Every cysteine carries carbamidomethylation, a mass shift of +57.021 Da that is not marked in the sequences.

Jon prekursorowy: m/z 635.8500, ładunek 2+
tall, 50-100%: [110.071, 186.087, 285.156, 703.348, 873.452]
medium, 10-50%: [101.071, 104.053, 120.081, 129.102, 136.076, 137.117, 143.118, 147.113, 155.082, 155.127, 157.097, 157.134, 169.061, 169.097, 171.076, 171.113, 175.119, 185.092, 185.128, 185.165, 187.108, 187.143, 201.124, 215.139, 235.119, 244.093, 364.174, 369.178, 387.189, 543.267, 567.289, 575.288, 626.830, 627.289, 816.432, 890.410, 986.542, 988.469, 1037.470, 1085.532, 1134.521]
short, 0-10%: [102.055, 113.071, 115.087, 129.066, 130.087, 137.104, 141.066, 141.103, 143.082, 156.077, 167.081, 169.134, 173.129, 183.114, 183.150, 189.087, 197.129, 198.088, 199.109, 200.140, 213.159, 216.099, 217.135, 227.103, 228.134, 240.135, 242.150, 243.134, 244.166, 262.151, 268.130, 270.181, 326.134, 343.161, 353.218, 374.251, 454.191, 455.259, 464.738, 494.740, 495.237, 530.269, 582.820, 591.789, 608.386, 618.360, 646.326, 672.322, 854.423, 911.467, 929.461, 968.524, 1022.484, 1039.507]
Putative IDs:
#1 GQVIGIGAGQQSR, probability 99%
Modifications: none; Elemental formula: C52H91N19O18; Explained intensity: 33%; Source protein: Bifunctional purine biosynthesis protein ATIC (ATIC, P31939); Location: 439-451; Species: Homo sapiens; Measured neutral mass: 1269.685 Da; Stretches of unproven order: G1-Q2, G9-Q11
Fragment ions: 186.087 is b_2, 873.452 is y_9, 703.348 is y_7, 285.156 is b_3, 986.542 is y_10, 175.119 is y_1, 101.071 is immonium Q, 816.432 is y_8, 169.061 is b_2-NH3, 575.288 is y_5, 268.130 is b_3-NH3, 455.259 is b_5, 228.134 is internal-GIG, 270.181 is internal-VIG, 968.524 is y_10-H2O, 646.326 is y_6, 242.150 is internal-IGA, 262.151 is y_2

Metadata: Organism(s): Homo sapiens. Sample details: material: formalin-fixed paraffin-embedded tumor tissue; clinical group: diffuse large B-cell lymphoma; mixed: patient tumor and super-SILAC cell line standard; extract: tryptic peptides, strong anion exchange fractionation. Fragmented by HCD.